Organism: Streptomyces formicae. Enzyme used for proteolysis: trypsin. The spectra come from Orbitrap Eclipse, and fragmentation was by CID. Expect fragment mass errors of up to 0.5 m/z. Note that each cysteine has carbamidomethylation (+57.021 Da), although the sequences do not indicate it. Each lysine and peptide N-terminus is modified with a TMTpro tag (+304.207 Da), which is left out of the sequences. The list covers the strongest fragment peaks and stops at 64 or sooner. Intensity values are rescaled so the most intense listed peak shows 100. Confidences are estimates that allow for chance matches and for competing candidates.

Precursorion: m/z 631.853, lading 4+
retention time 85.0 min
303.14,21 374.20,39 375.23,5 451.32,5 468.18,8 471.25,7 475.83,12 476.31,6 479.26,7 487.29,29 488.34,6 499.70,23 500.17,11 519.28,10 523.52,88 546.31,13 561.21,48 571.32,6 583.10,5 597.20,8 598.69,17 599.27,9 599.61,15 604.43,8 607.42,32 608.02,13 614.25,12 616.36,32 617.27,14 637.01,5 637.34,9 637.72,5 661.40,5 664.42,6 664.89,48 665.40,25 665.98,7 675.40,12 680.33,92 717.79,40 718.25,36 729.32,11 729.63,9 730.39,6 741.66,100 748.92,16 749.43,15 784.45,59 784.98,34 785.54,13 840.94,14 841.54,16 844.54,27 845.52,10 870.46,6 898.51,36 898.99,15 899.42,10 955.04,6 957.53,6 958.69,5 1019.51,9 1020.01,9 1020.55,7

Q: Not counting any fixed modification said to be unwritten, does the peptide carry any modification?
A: The answer is no.

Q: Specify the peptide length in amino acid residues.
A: It has 17 residues.

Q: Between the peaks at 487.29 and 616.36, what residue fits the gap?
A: The spacing comes out at 129.07. That corresponds to glutamate (E), residue mass 129.04.

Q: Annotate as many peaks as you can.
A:
  303.14 y2
  374.20 y3
  487.29 y4
  616.36 y5
  729.32 y6
  844.54 y7
  957.53 y8
  479.26 y8(2+)
  607.42 b5(2+)
  664.89 b6(2+)
  748.92 b8(2+)
  784.45 b9(2+)
  840.94 b10(2+)
  898.51 b11(2+)
  955.04 b12(2+)
  1020.01 b13(2+)
  599.27 y5-NH3 or y11(2+)
  375.23 y3 M+1
  488.34 y4 M+1
  617.27 y5 M+1
  845.52 y7 M+1

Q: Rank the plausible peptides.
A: DFKDVDPAALDLELAQR, probability 0.99